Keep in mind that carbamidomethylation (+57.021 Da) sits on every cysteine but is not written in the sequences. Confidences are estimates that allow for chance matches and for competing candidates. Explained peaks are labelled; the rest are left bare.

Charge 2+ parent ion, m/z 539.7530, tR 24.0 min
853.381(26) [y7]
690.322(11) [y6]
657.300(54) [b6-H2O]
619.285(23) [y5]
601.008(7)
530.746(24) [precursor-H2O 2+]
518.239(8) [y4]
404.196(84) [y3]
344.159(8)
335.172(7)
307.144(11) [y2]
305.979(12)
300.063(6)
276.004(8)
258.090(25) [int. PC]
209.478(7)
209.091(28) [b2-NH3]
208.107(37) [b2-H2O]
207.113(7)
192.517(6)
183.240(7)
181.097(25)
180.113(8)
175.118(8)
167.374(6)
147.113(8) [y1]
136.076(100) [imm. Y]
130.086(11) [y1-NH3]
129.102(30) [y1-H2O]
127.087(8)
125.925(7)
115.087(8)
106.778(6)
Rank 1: QPYATNPCK (secure)
Mods: only the fixed ones | Molecular formula: C46H71N13O15S | Monoisotopic mass: 1077.4913 Da | Precursor error: +0.1 ppm | Matched intensity: 76% | Protein: Low-density lipoprotein receptor-related protein 2 (LRP2, P98164) | Protein positions: 656-664

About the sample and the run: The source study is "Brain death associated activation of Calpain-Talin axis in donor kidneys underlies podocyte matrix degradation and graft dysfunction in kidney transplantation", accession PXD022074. The sample comes from Homo sapiens. The protease used was trypsin. Note that the instrument was Q Exactive HF.